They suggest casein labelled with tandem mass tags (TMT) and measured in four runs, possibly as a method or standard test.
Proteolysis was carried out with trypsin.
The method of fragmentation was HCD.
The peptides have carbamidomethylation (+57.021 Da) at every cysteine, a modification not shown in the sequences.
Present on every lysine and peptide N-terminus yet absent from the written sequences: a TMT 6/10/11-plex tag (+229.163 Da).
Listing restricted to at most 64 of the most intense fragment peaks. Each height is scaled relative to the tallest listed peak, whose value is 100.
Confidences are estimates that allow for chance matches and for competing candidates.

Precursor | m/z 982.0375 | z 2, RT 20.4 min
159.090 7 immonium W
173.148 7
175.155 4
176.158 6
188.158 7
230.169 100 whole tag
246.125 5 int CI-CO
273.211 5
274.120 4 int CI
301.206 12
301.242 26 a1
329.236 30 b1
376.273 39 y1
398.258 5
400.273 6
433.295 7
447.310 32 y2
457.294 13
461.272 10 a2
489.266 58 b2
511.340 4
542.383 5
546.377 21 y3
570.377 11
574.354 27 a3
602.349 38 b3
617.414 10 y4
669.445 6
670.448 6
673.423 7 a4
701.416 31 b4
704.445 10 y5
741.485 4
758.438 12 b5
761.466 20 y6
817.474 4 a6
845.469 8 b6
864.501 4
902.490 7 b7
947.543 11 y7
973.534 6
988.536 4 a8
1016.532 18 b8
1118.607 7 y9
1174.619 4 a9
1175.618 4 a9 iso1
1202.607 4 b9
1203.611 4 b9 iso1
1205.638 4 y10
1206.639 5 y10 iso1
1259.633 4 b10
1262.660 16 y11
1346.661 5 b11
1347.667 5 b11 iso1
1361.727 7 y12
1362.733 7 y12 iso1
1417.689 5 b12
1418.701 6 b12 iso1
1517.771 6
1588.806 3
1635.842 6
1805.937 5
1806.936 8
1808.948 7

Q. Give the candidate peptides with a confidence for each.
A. VCIVGSGNWGSAVAK
P(correct): 0.99

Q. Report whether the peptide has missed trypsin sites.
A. None were missed.